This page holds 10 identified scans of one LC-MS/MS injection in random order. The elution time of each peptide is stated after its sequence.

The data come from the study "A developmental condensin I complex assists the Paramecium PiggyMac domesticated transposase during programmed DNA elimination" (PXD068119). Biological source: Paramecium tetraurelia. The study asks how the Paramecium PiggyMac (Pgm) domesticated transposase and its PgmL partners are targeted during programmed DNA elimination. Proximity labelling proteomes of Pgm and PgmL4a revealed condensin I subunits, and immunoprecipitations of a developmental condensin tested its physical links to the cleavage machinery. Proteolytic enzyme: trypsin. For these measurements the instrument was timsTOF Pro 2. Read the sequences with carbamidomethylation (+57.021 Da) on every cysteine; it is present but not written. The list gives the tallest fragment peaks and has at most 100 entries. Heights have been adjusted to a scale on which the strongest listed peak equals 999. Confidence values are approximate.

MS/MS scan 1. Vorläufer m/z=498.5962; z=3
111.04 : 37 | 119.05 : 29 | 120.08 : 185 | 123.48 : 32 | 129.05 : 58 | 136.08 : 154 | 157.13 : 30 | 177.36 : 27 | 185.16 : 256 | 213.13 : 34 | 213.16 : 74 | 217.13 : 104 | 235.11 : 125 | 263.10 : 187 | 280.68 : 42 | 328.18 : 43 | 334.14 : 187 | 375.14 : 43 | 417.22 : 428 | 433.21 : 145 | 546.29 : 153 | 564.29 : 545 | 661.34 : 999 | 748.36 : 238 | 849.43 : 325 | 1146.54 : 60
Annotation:
417.22: y4
564.29: y5
661.34: y6
748.36: y7
849.43: y8
213.16: b2
328.18: b3
546.29: b5
185.16: a2
235.11: DF-28 internal
263.10: DF internal
334.14: DFA internal
433.21: VDFA internal
120.08: imm(F)
Best candidate: LVDFAVTSPFGQGR
Probability correct: 99%
RT (min): 69.8

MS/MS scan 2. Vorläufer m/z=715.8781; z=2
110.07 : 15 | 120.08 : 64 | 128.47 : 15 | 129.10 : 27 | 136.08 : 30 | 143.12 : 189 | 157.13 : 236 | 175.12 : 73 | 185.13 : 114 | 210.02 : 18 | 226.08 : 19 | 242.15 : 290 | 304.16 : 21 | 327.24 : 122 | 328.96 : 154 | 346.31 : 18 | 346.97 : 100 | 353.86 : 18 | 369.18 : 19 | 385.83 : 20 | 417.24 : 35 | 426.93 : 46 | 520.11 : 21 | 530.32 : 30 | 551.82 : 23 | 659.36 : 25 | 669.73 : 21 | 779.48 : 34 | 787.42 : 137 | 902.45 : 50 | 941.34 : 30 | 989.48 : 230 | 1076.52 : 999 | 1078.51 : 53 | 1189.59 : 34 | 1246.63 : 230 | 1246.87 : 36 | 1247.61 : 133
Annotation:
175.12: y1
304.16: y2
417.24: y3
530.32: y4
659.36: y5
787.42: y6
902.45: y7
989.48: y8
1076.52: y9
1189.59: y10
1246.63: y11
185.13: b2
242.15: b3
157.13: a2
Best candidate: ALGISSDQEILER
Probability correct: 99%
RT (min): 52.4

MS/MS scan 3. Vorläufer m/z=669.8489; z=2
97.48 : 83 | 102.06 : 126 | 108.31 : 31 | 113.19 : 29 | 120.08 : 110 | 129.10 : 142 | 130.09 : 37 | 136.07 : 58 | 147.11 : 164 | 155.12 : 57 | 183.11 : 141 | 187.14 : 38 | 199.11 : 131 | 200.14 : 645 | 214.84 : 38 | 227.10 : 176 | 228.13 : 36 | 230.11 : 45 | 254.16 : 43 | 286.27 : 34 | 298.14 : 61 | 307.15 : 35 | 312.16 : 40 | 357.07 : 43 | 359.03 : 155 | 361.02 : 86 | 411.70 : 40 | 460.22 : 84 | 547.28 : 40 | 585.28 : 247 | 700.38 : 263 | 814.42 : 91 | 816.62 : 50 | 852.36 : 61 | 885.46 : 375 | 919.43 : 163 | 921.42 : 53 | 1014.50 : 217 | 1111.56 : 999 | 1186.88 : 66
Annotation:
147.11: y1
700.38: y6
814.42: y7
885.46: y8
1014.50: y9
1111.56: y10
228.13: b2
129.10: y1-18
130.09: y1-17
547.28: y10-18^2
200.14: a2
199.11: PE-28 internal
227.10: PE internal
298.14: PEA internal
102.06: imm(E)
Best candidate: NLPEANPDDLIK
Probability correct: 99%
RT (min): 53.1

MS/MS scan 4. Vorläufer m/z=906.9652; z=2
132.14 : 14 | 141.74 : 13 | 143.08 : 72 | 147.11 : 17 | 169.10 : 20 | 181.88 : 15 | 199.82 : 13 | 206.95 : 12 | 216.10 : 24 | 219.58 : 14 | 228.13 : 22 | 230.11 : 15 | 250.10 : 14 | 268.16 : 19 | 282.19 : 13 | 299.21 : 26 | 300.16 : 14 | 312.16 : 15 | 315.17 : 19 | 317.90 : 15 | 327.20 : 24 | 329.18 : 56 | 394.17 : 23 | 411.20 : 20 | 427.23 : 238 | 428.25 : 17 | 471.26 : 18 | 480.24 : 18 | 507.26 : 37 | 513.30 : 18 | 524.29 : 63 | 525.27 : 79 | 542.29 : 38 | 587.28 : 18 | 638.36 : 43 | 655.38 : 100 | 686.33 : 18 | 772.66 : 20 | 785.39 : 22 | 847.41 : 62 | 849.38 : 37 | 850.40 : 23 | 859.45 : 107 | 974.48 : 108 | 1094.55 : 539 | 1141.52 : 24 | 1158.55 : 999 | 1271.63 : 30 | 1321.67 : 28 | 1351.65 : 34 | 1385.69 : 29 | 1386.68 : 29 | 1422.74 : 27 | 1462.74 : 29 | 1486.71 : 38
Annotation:
147.11: y1
587.28: y4
847.41: y6
1158.55: y9
1271.63: y10
1385.69: y11
1486.71: y12
143.08: b2
327.20: b4
428.25: b5
542.29: b6
655.38: b7
1094.55: y9-64
1141.52: y9-17
1321.67: y11-64
1422.74: y12-64
524.29: b6-18
525.27: b6-17
638.36: b7-17
299.21: a4
216.10: TN internal
228.13: NI internal
312.16: PVD internal
329.18: LTN internal
Best candidate: AAALTNIPVDM(ox)LNYYK
Probability correct: 99%
RT (min): 66.3

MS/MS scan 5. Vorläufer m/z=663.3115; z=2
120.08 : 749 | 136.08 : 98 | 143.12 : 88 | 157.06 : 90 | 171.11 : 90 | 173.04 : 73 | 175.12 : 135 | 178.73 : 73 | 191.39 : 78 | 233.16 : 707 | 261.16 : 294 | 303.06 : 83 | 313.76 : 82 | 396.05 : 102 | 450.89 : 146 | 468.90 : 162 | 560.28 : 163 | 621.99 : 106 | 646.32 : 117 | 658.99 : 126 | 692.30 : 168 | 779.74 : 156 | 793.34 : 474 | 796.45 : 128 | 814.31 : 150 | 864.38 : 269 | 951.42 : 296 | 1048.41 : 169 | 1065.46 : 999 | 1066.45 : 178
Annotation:
175.12: y1
692.30: y5
793.34: y6
864.38: y7
951.42: y8
1065.46: y9
261.16: b2
233.16: a2
120.08: imm(F)
Best candidate: FLNSATCDIER
Probability correct: 99%
RT (min): 38.5

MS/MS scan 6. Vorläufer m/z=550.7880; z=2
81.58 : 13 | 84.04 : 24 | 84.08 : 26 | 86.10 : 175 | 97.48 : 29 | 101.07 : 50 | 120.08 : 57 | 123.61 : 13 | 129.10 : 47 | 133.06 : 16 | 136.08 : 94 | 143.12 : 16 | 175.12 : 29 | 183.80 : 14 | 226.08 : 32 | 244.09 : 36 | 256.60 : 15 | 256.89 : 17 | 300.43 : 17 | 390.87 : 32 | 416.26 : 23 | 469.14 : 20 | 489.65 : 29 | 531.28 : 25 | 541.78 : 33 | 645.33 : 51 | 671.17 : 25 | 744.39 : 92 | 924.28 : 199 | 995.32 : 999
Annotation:
175.12: y1
416.26: y3
531.28: y4
645.33: y5
744.39: y6
244.09: b2
226.08: b2-18
101.07: a1
541.78: precursor-18^2
84.04: imm(Q-17)
86.10: imm(L/I)
Best candidate: QDIVNDLQR
Probability correct: 99%
RT (min): 35.6

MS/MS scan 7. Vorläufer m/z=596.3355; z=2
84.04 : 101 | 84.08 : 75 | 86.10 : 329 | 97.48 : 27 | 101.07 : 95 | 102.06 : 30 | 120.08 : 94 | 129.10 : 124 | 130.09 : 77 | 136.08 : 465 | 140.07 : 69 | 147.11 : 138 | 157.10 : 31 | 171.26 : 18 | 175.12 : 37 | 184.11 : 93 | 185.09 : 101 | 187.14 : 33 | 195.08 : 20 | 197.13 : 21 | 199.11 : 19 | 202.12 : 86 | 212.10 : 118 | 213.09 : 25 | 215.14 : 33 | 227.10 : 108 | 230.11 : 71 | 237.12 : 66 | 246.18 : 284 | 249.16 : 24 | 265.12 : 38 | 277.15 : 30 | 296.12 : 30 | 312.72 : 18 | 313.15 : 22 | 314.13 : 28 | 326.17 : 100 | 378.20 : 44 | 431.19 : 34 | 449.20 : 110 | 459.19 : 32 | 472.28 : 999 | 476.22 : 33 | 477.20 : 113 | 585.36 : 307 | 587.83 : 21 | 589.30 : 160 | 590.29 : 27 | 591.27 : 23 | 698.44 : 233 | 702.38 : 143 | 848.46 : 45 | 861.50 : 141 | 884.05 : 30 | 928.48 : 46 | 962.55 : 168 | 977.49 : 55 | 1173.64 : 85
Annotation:
147.11: y1
246.18: y2
472.28: y4
585.36: y5
698.44: y6
861.50: y7
962.55: y8
230.11: b2
129.10: y1-18
130.09: y1-17
212.10: b2-18
213.09: b2-17
313.15: b3-18
314.13: b3-17
476.22: b4-18
477.20: b4-17
589.30: b5-18
702.38: b6-18
928.48: b8-18
101.07: a1
202.12: a2
587.83: precursor-17^2
199.11: PE-28 internal
227.10: PE internal
237.12: TY-28 internal
249.16: YI-28 internal
265.12: TY internal
277.15: YI internal
326.17: PEV internal
378.20: TYI internal
84.04: imm(E-18)
84.08: imm(K-17)
86.10: imm(L/I)
102.06: imm(E)
136.08: imm(Y)
Best candidate: QTTYIIPEVK
Probability correct: 99%
RT (min): 48.6

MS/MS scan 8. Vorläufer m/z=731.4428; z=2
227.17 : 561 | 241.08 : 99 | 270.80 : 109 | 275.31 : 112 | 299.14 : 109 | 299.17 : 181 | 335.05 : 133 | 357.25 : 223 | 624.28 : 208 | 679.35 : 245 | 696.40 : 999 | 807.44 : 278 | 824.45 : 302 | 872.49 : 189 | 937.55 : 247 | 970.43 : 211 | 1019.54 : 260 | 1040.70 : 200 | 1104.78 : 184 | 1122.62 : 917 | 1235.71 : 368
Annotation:
357.25: y3
696.40: y6
824.45: y7
937.55: y8
1122.62: y10
1235.71: y11
227.17: b2
807.44: y7-17
299.17: IGQ internal
Best candidate: IIIGQIQPNQPIK
Probability correct: 99%
RT (min): 52.0

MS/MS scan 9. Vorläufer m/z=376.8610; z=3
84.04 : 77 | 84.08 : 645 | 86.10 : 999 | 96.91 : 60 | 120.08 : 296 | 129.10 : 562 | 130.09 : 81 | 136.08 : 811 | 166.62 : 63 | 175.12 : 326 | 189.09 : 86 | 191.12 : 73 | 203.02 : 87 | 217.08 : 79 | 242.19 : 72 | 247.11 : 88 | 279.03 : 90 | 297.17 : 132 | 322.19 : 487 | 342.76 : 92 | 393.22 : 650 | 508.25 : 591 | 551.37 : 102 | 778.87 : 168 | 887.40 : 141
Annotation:
175.12: y1
322.19: y2
393.22: y3
508.25: y4
887.40: y7
242.19: b2
189.09: SE-28 internal
217.08: SE internal
84.04: imm(E-18)
84.08: imm(K-17)
86.10: imm(L/I)
120.08: imm(F)
136.08: imm(Y)
Best candidate: IKSEYDAFR
Probability correct: 99%
RT (min): 24.5

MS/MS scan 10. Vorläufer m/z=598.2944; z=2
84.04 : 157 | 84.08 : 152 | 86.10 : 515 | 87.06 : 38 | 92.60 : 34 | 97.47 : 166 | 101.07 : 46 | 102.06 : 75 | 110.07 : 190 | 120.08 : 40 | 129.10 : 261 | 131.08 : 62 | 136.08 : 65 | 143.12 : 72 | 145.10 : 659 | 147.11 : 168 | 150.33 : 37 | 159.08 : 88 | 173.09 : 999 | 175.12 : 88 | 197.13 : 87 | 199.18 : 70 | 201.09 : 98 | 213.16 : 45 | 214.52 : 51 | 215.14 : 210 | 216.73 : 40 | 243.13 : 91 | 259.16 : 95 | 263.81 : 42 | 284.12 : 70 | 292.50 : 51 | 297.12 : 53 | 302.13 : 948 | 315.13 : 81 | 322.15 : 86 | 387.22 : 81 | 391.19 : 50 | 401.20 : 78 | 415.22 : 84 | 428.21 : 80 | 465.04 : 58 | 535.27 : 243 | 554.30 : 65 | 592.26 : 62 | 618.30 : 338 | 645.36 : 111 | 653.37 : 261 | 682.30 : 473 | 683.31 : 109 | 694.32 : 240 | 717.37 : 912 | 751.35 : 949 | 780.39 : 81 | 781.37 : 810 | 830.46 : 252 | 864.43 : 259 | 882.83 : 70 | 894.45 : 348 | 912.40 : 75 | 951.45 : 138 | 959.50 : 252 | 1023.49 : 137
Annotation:
175.12: y1
322.15: y2
535.27: y4
682.30: y5
781.37: y6
391.19: y6^2
894.45: y7
1023.49: y8
173.09: b2
302.13: b3
415.22: b4
618.30: y5-64
717.37: y6-64
830.46: y7-64
959.50: y8-64
284.12: b3-18
145.10: a2
387.22: a4
201.09: AE internal
213.16: IV internal
215.14: EI-28 internal
243.13: EI internal
84.04: imm(E-18)
86.10: imm(L/I)
87.06: imm(N)
102.06: imm(E)
Best candidate: TAEIVM(ox)NVM(ox)R
Probability correct: 99%
RT (min): 25.9